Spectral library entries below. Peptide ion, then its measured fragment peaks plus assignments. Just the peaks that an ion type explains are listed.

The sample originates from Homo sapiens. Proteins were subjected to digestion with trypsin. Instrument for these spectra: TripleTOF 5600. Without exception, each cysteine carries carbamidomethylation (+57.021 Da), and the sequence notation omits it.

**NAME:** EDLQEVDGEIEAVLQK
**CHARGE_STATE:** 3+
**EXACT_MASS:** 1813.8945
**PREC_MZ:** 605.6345
86.096=25.80% <imm(L/I)>, 102.057=22.30% <a1>, 227.064=16.78% <b2-H2O>, 245.075=15.92% <b2>, 257.161=20.82% <y2-H2O>
258.142=22.35% <y2-NH3>, 275.176=15.92% <y2>, 300.156=19.10% <int(GEI)>, 340.154=31.84% <b3-H2O>, 388.256=15.92% <y3>
487.333=25.60% <y4>, 597.251=51.35% <b5-H2O>, 615.250=28.67% <b5>, 669.383=33.56% <y6-H2O>, 687.392=100.00% <y6>
696.307=25.53% <b6-H2O>, 714.317=16.81% <b6>, 800.494=28.67% <y7>, 1015.423=45.77% <b9>, 1101.572=15.92% <y10>
Probability correct: 99%